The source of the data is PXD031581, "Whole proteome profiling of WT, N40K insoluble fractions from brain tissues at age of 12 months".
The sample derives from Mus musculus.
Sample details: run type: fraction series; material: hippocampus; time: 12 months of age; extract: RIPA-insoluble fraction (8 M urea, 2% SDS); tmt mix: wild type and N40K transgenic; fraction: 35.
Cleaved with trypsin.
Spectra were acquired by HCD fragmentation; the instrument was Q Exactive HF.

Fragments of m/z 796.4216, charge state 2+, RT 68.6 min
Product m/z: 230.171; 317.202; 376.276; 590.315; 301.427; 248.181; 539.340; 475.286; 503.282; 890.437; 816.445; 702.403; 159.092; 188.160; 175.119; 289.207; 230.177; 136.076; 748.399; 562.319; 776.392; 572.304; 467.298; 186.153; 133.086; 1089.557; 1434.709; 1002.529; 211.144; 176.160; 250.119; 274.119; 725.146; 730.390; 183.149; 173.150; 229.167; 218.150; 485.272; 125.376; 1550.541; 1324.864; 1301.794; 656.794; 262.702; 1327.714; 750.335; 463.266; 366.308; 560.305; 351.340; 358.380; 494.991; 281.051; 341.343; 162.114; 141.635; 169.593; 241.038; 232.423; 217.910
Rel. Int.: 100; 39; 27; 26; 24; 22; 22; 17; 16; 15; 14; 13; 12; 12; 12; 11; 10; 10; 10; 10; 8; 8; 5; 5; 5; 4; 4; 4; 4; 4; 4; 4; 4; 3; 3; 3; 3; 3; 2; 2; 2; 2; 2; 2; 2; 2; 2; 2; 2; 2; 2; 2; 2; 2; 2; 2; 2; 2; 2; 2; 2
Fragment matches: y1 at 376.276, y2 at 539.340, y3 at 702.403, y4 at 816.445, y5 at 1002.529, y6 at 1089.557, b1 at 317.202, b2 at 503.282, b3 at 590.315, b4 at 776.392, b5 at 890.437, b2-H2O at 485.272, b3-H2O at 572.304, a1 at 289.207, a2 at 475.286, a3 at 562.319, a4 at 748.399, internal WS at 274.119, immonium Y at 136.076, immonium W at 159.092, cleaved tag at 230.171
Best candidate: (+229.16)-SWSWNYYK(+229.16)
Probability: 99%
PTMs: a TMT 6/10/11-plex tag on the N-terminus and a TMT 6/10/11-plex tag on K8; Chemical formula: C72[13C]8H108N14[15N]2O18; Explained intensity: 68%; Backbone bonds with an ion: 7 of 7; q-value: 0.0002; Protein match: Sphingomyelin phosphodiesterase (Smpd1, Q04519); Location: 432-439; Measured neutral mass: 1590.829 Da; Order not fixed by the main ion series: none